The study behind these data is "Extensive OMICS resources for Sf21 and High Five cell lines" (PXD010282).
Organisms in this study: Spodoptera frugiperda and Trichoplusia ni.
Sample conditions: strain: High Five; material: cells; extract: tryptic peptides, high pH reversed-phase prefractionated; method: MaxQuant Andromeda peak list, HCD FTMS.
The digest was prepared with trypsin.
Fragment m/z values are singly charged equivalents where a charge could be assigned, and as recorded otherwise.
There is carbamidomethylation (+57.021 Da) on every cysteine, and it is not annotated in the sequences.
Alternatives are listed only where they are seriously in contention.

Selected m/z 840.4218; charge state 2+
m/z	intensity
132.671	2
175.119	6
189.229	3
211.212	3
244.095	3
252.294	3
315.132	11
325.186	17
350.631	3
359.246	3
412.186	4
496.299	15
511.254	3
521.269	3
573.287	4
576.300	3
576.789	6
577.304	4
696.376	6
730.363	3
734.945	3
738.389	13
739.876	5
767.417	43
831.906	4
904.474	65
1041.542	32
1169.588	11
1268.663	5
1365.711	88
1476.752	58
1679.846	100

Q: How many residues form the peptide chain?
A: 15 residues in total.

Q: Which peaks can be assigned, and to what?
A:
175.119	y1
244.095	internal DQ
315.132	b3
325.186	internal QPV
359.246	y3
412.186	b4
496.299	y4
511.254	b5
521.269	y9^2
576.300	y10-H2O^2
576.789	y10-NH3^2
696.376	y6
738.389	y13-H2O^2
767.417	y7
831.906	prec-NH3^2
904.474	y8
1041.542	y9
1169.588	y10
1268.663	y11
1365.711	y12
1476.752	y13-NH3
1679.846	prec

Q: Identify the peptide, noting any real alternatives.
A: {"ADQPVQHHAAEHALR": "very high"}

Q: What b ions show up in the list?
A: b3, b4 and b5.

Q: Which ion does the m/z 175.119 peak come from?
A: At m/z 175.119 the ion is y1, which denotes the last residue (R), charge 1+.

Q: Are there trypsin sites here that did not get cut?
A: There are none.

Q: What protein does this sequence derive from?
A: Telomerase-binding protein EST1A isoform X1 (LOC113506987, A0A7E5WZL5, Trichoplusia ni), residues 1339 to 1353.